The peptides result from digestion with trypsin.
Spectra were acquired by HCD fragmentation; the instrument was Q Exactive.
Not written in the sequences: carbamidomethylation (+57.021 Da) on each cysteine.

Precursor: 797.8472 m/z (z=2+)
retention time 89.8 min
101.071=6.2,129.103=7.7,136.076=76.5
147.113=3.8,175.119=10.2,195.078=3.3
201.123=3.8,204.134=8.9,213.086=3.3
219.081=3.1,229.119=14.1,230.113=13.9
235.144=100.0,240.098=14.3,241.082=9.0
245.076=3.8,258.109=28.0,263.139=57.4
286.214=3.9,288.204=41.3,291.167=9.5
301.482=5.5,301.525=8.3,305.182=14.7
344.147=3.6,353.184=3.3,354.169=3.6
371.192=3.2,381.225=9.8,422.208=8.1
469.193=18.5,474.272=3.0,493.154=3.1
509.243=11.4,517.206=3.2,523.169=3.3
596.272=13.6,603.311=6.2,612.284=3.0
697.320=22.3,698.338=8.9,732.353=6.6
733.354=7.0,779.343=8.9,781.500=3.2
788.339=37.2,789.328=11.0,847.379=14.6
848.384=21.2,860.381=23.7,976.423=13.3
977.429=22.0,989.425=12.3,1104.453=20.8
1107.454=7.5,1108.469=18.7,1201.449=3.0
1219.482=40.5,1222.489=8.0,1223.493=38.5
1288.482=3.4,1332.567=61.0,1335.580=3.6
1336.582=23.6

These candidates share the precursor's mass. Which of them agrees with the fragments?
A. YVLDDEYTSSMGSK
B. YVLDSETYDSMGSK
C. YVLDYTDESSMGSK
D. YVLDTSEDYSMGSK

A = YVLDDEYTSSMGSK.

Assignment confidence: 0.99
Explained peaks:
- y1, 147.113
- y3, 291.167
- y4, 422.208
- y5, 509.243
- y6, 596.272
- y7, 697.320
- y8, 860.381
- y9, 989.425
- y10, 1104.453
- y11, 1219.482
- y12, 1332.567
- b2, 263.139
- y1-H2O, 129.103
- a2, 235.144
- int LD-CO, 201.123
- int SM, 219.081
- int LD, 229.119
- int DE, 245.076
- int LDD, 344.147
- int DDEY, 523.169
- imm Y, 136.076
Likely co-fragmented peptide: QEIDMEDEEADLR (2+), giving y1 175.119, b2 258.109, y2 288.204, b3 371.192, y5 603.311, y6 732.353, y7 847.379, y8 976.423, y10 1222.489, y11 1335.580